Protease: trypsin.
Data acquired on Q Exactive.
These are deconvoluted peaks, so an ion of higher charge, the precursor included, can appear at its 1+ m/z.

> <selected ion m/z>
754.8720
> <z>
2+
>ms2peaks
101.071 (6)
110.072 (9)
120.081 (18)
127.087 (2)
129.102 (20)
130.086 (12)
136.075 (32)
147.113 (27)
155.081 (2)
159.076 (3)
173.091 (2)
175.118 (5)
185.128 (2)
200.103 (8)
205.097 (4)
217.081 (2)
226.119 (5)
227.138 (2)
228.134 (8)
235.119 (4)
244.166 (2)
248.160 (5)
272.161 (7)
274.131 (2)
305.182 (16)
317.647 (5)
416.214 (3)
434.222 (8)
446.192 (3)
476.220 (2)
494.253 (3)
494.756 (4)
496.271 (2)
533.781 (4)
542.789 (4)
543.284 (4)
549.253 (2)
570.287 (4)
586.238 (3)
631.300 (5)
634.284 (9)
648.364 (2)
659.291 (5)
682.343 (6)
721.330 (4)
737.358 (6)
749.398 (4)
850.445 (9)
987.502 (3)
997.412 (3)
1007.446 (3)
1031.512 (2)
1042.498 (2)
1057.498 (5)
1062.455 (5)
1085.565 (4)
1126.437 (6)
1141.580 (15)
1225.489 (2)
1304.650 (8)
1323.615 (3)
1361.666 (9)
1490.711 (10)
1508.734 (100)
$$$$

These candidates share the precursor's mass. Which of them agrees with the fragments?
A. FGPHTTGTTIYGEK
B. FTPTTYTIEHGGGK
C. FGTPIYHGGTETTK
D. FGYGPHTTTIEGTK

D; FGYGPHTTTIEGTK.

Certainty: 99%
Assignments:
147.113	y(1)
248.160	y(2)
305.182	y(3)
434.222	y(4)
648.364	y(6)
749.398	y(7)
850.445	y(8)
987.502	y(9)
494.253	y(9)(2+)
542.789	y(10)(2+)
1141.580	y(11)
1304.650	y(12)
1361.666	y(13)
205.097	b(2)
659.291	b(6)
631.300	b(12)(2+)
129.102	y(1)-H2O
130.086	y(1)-NH3
416.214	y(4)-H2O
533.781	y(10)-H2O(2+)
1057.498	b(10)-H2O
1508.734	precursor
127.087	int. GP-CO
155.081	int. GP
159.076	int. GT
235.119	int. PH
110.072	H immonium
120.081	F immonium
136.075	Y immonium